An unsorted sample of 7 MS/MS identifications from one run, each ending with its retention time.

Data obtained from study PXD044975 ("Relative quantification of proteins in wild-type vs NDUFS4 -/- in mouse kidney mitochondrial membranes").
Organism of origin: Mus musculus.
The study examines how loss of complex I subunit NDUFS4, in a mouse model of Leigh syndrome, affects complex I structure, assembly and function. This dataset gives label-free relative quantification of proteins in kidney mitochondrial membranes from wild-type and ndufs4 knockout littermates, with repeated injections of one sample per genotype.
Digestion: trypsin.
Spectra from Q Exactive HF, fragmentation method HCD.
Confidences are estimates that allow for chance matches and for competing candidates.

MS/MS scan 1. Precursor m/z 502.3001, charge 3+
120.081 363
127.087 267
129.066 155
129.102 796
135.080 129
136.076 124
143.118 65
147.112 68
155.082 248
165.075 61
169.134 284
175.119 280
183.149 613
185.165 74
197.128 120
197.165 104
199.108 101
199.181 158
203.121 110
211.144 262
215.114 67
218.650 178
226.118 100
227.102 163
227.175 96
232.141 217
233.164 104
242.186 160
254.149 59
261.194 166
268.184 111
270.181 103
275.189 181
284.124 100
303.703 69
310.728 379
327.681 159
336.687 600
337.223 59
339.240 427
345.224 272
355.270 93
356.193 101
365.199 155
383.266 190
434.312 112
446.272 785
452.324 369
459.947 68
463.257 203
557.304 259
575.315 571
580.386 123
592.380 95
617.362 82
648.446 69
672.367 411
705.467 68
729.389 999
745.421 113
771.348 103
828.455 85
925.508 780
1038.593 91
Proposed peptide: GAPIKIPVGPETLGR
Probability: 99%
Competing matches: none
Assignments: 175.12 [y1], 232.14 [y2], 345.22 [y3], 446.27 [y4], 575.32 [y5], 672.37 [y6], 336.69 [y6²⁺], 729.39 [y7], 365.20 [y7²⁺], 828.46 [y8], 925.51 [y9], 463.26 [y9²⁺], 1038.59 [y10], 129.07 [b2], 226.12 [b3], 580.39 [b6], 215.11 [y2-NH3], 557.30 [y5-H2O], 327.68 [y6-H2O²⁺], 356.19 [y7-H2O²⁺], 127.09 [int GP-CO], 155.08 [int GP], 169.13 [int PV-CO], 183.15 [int PI-CO], 197.13 [int PV], 199.11 [int PE-CO], 211.14 [int PI], 227.10 [int PE], 242.19 [int IK], 254.15 [int PVG], 284.12 [int GPE], 339.24 [int PIK], 355.27 [int IKI], 452.32 [int PIKI], 648.45 [int PIKIPV]
tR = 38.1 min

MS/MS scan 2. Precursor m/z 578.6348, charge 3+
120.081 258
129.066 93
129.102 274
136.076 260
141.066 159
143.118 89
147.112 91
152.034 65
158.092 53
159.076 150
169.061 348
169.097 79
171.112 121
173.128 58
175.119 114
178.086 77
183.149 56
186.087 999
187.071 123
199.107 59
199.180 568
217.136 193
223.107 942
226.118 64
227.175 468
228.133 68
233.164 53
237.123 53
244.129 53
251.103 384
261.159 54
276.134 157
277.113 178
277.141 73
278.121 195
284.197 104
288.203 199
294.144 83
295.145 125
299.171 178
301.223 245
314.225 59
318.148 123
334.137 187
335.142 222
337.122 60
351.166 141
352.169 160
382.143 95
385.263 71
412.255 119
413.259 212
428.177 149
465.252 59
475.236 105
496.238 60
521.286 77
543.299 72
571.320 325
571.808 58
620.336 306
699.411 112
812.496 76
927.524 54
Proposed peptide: SYMIPTNDLKPGELR
Probability: 99%
Competing matches: none
Assignments: 175.12 [y1], 288.20 [y2], 571.32 [y5], 699.41 [y6], 812.50 [y7], 927.52 [y8], 521.29 [y9²⁺], 571.81 [y10²⁺], 620.34 [y11²⁺], 251.10 [b2], 382.14 [b3], 158.09 [y1-NH3], 223.11 [a2], 428.18 [int PTND], 136.08 [immonium Y]
tR = 39.3 min

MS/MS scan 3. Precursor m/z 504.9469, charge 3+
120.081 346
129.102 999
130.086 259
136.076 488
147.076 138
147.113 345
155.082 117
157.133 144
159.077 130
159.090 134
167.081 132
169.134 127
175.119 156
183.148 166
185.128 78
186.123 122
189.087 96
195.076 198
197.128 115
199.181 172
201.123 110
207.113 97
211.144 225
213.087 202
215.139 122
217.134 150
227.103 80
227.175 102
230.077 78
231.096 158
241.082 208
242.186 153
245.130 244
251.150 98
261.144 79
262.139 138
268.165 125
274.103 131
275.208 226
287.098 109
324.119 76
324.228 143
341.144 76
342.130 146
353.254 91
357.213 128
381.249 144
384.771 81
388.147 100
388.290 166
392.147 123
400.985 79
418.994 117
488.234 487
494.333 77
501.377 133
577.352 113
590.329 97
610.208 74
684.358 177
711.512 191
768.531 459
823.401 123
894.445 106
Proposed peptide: EETGDNVGPLIIKK
Probability: 99%
Competing matches: none
Assignments: 147.11 [y1], 275.21 [y2], 388.29 [y3], 501.38 [y4], 711.51 [y6], 768.53 [y7], 384.77 [y7²⁺], 577.35 [y11²⁺], 129.10 [y1-H2O], 130.09 [y1-NH3], 241.08 [b2-H2O], 342.13 [b3-H2O], 231.10 [a2], 268.17 [int GPL], 274.10 [int TGD], 287.10 [int GDN], 324.23 [int PLI], 381.25 [int GPLI], 388.15 [int TGDN]
tR = 28.9 min

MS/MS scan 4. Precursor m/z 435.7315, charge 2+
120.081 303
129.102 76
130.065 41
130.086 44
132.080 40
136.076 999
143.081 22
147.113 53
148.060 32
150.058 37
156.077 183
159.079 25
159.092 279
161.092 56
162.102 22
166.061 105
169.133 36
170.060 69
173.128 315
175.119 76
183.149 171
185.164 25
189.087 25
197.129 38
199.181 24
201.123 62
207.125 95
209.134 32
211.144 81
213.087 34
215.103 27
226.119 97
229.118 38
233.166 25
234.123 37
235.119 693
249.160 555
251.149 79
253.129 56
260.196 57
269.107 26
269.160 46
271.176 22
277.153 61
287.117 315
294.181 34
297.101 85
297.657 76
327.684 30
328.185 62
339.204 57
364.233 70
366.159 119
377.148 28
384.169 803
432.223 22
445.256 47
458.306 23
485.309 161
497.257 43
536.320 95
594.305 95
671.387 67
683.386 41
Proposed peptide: IYPLPHM
Probability: 98%
Competing matches: none
Assignments: 150.06 [y1], 287.12 [y2], 384.17 [y3], 497.26 [y4], 594.31 [y5], 297.66 [y5²⁺], 277.15 [b2], 269.11 [y2-H2O], 366.16 [y3-H2O], 249.16 [a2], 445.26 [int PLPH], 136.08 [immonium Y]
tR = 38.3 min

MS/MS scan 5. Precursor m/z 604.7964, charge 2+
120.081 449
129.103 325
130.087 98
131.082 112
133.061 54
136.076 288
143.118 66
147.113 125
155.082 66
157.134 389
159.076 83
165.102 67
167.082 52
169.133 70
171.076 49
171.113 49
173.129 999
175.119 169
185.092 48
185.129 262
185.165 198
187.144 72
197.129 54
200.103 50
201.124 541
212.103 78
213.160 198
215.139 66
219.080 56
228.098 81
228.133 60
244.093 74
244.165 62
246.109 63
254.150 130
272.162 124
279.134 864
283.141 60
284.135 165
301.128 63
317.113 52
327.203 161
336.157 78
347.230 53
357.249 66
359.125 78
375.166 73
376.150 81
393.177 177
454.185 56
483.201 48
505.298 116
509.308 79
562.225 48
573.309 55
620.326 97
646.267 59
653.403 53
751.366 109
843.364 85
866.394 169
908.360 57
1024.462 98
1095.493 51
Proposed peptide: IASAN(deam)MDGTSLK
Probability: 99%
Competing matches: none
Assignments: 147.11 [y1], 347.23 [y3], 505.30 [y5], 620.33 [y6], 751.37 [y7], 866.39 [y8], 1024.46 [y10], 1095.49 [y11], 185.13 [b2], 272.16 [b3], 129.10 [y1-H2O], 130.09 [y1-NH3], 254.15 [b3-H2O], 157.13 [a2], 244.17 [a3], 228.10 [int GTS-H2O], 246.11 [int GTS]
tR = 25.6 min

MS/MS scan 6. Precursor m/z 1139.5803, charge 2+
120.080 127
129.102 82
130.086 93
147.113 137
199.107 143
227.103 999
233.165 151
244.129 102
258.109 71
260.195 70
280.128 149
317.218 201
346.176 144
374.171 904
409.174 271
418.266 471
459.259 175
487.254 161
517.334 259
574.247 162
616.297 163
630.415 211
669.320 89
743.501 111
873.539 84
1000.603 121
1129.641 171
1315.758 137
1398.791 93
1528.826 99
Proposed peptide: EAPEFIEM(ox)SVEQEILVTGIK
Probability: 99%
Competing matches: none
Assignments: 147.11 [y1], 260.20 [y2], 317.22 [y3], 418.27 [y4], 517.33 [y5], 630.42 [y6], 743.50 [y7], 1000.60 [y9], 1129.64 [y10], 574.25 [b5], 129.10 [y1-H2O], 130.09 [y1-NH3], 280.13 [b3-H2O], 409.17 [b4-H2O], 669.32 [b6-H2O], 199.11 [int PE-CO], 227.10 [int PE], 258.11 [int EQ], 374.17 [int PEF], 487.25 [int PEFI], 616.30 [int PEFIE], 120.08 [immonium F]
tR = 64.1 min

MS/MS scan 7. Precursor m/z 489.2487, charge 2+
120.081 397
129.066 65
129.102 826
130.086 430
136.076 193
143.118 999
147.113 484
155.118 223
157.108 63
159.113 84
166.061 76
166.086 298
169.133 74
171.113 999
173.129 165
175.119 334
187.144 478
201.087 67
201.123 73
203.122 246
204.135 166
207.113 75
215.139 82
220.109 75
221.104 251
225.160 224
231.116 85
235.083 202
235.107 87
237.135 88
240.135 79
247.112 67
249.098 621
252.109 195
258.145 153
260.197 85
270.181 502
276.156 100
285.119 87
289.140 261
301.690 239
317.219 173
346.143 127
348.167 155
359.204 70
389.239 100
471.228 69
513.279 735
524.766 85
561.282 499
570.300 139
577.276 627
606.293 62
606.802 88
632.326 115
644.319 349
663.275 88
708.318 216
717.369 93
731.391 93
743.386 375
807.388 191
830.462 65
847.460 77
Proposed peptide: AVVMPTM(ox)GR
Probability: 85%
Competing matches: AVVM(ox)PTMGR (10%)
Assignments (top candidate): 175.12 [y1], 577.28 [y5], 289.14 [y5²⁺], 708.32 [y6], 807.39 [y7], 171.11 [b2], 270.18 [b3], 157.11 [y1-H2O], 513.28 [y5-CH4SO], 644.32 [y6-CH4SO], 743.39 [y7-CH4SO], 143.12 [a2], 346.14 [int PTM(ox)]
tR = 18.8 min